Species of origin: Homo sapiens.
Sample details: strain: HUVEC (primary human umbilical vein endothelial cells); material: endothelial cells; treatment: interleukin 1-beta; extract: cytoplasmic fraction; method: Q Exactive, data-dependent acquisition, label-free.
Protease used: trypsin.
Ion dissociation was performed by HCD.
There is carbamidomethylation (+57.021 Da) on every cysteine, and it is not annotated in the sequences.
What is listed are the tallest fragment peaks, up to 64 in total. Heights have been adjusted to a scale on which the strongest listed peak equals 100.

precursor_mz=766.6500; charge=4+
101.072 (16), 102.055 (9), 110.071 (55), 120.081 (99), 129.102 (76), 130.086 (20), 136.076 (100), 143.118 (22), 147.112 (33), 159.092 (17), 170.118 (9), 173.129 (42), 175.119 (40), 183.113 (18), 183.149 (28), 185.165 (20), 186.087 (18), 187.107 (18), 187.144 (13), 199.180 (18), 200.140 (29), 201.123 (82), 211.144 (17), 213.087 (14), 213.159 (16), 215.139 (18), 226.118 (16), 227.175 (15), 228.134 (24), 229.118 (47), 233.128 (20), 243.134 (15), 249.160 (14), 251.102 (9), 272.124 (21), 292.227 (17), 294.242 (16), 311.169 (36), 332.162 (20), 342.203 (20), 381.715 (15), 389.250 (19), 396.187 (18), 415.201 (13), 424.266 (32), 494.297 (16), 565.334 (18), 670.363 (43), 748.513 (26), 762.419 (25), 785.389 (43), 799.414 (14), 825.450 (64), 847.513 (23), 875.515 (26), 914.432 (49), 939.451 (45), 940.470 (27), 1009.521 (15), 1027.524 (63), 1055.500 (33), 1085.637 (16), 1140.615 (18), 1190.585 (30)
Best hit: N(deam)IILEEGKEILVGDVGQTVDDPYATFVK
Estimated confidence: 90%
Close rivals: none in contention
Molecular formula: C138H219N31O47 | Error: +0.3 ppm | Cleavages seen: 10 of 27 | Source protein: Cofilin-1 (CFL1, P23528) | Location: 46-73 | Measured neutral mass: 3062.571 Da | Residues whose order the peaks leave open: N1-I2, L4-E9, L11-V19, P22-Y23, T25-V27
Ions assigned: 147.112 (y1), 494.297 (y4), 565.334 (y5), 825.450 (y7), 940.470 (y8), 1055.500 (y9), 229.118 (b2), 342.203 (b3), 1027.524 (b9), 1140.615 (b10), 129.102 (y1-H2O), 130.086 (y1-NH3), 1009.521 (b9-H2O), 201.123 (a2), 272.124 (VGD internal), 332.162 (PYA internal), 101.072 (Imm-Q), 102.055 (Imm-E), 120.081 (Imm-F), 136.076 (Imm-Y)